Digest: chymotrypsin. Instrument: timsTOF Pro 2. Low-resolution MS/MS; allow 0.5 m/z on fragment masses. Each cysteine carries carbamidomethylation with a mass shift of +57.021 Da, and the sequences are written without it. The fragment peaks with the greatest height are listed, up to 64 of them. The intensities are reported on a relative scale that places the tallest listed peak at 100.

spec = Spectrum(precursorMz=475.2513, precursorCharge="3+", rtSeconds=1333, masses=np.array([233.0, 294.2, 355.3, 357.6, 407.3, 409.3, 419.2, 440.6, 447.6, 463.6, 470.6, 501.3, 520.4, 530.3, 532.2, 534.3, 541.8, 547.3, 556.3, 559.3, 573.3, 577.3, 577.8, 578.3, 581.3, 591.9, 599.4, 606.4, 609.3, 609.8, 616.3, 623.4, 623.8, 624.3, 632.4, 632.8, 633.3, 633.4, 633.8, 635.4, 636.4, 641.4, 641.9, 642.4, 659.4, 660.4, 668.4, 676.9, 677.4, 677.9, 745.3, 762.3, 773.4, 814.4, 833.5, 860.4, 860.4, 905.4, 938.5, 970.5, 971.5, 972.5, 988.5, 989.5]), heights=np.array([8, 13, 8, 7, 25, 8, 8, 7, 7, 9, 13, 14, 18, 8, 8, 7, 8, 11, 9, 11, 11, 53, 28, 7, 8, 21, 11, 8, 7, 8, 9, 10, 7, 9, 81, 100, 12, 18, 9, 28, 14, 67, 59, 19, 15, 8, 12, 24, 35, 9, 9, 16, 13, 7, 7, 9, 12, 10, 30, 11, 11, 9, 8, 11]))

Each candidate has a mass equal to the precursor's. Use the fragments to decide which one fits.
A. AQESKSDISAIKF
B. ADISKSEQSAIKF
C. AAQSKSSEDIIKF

Option C: AAQSKSSEDIIKF.

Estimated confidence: near certain
Assigned peaks:
* 632.4 = y_11-18^2+ or a_7
* 641.4 = y_11^2+
* 577.3 = y_10^2+
* 938.5 = y_8
* 635.4 = y_5
* 407.3 = y_3
* 676.9 = y_12^2+
* 520.4 = y_4
* 636.4 = y_5 isotope
* 294.2 = y_2
* 573.3 = b_6
* 660.4 = b_7
* 833.5 = y_7-18